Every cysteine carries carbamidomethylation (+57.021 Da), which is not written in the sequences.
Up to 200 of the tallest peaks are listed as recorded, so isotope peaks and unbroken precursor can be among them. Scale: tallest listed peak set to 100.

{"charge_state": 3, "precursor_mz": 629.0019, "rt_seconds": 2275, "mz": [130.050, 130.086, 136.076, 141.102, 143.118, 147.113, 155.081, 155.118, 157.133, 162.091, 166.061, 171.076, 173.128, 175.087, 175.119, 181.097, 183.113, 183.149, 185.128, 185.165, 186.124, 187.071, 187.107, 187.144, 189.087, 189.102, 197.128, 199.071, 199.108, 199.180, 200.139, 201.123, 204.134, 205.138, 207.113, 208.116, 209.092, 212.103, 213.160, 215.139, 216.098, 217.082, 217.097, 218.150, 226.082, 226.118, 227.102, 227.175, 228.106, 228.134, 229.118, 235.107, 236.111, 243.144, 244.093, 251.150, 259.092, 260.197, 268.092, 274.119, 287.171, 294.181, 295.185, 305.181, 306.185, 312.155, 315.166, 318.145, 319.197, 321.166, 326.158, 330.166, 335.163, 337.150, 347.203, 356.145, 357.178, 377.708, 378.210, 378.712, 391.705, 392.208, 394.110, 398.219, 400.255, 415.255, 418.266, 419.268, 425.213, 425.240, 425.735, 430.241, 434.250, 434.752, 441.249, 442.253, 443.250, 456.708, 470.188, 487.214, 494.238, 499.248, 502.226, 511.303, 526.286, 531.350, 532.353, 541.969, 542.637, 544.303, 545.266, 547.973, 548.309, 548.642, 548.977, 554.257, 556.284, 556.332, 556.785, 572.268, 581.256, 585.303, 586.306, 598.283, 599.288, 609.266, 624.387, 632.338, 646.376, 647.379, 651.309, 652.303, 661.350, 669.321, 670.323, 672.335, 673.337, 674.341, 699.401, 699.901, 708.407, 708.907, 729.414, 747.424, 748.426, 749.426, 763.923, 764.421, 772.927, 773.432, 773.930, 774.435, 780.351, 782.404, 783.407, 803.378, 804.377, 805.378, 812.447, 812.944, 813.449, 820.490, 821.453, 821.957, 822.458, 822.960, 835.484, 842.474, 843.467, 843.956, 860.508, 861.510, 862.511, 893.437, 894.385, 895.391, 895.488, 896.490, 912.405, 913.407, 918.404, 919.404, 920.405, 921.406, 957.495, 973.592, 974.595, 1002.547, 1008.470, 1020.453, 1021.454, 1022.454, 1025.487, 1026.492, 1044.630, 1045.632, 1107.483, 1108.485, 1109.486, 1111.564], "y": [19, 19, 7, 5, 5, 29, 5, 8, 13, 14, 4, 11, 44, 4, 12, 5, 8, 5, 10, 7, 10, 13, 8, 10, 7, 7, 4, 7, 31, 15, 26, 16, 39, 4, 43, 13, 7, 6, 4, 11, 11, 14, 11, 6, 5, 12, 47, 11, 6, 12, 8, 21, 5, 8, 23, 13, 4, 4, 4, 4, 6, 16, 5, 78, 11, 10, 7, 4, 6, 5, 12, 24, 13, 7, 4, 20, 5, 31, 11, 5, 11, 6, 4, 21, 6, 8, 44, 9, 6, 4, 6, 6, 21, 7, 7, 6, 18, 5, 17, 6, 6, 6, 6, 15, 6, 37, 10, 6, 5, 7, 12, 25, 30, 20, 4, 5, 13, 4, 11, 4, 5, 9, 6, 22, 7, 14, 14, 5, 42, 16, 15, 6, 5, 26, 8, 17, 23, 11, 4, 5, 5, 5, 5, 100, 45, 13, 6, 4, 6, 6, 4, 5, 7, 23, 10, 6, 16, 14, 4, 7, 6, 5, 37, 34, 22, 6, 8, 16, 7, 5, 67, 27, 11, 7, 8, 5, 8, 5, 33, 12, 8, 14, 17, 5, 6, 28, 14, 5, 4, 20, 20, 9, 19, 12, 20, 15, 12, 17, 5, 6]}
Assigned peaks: 147.113 y_1 +K, 204.134 y_2 +G, 305.181 y_3 +T, 418.266 y_4 +L, 531.350 y_5 +I, 646.376 y_6 +D, 747.424 y_7 +T, 860.508 y_8 +I, 973.592 y_9 +I, 1044.630 y_10 +A, 708.407 y_13 2+ +ENK, 772.927 y_14 2+ +E, 821.453 y_15 2+ +P, 547.973 y_15 3+, 244.093 b_3 +GGE, 470.188 b_5 +PE, 912.405 b_9, 456.708 b_9 2+, 1025.487 b_10 +I, 130.086 y_1-NH3, 186.124 y_2-H2O, 187.107 y_2-NH3, 287.171 y_3-H2O, 400.255 y_4-H2O, 201.123 y_4-NH3 2+, 729.414 y_7-H2O, 699.401 y_13-H2O 2+, 699.901 y_13-NH3 2+, 763.923 y_14-H2O 2+, 812.447 y_15-H2O 2+, 812.944 y_15-NH3 2+, 226.082 b_3-H2O, 1008.470 b_10-NH3, 782.404 b_15-NH3 2+, 216.098 a_3, 312.155 internal ITD-H2O, 330.166 internal ITD, 356.145 internal EPE, 443.250 internal IITD, 598.283 internal PEENK, 669.321 internal PEENKA, 205.138 y_2 isotope, 306.185 y_3 isotope, 419.268 y_4 isotope, 532.353 y_5 isotope, 548.309 y_15 3+ isotope, 548.642 y_15 3+ 2nd isotope, 548.977 y_15 3+ 3rd isotope, 599.288 internal PEENK isotope, 647.379 y_6 isotope, 670.323 internal PEENKA isotope, 708.907 y_13 2+ isotope, 748.426 y_7 isotope, 749.426 y_7 2nd isotope, 764.421 y_14-H2O 2+ isotope, 773.432 y_14 2+ isotope, 773.930 y_14 2+ 2nd isotope, 774.435 y_14 2+ 3rd isotope, 813.449 y_15-NH3 2+ isotope, 821.957 y_15 2+ isotope, 822.458 y_15 2+ 2nd isotope, 822.960 y_15 2+ 3rd isotope, 861.510 y_8 isotope, 862.511 y_8 2nd isotope, 913.407 b_9 isotope, 974.595 y_9 isotope, 1026.492 b_10 isotope, 1045.632 y_10 isotope
Rank 1: GGEPEENKAIITDILTGK, 0.99
Modified residues: none
Calculated mass: 1883.9840 Da
Precursor error: -0.1 ppm
Explained intensity: 49%
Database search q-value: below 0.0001
Source protein: Anthranilate phosphoribosyltransferase (trpD, B6EJA5)
Organism: Aliivibrio salmonicida
Order not fixed by the main ion series: G1-E3, E6-K8

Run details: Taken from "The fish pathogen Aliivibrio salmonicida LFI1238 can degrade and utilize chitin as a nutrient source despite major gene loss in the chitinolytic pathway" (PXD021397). This sample is of Aliivibrio salmonicida LFI1238 origin. Conditions of this sample: strain: LFI1238; medium: minimal medium with 1% beta-chitin as sole carbon source; time: mid-exponential phase. Proteolytic enzyme: trypsin. Tandem mass spectra were obtained on Q Exactive by means of HCD fragmentation.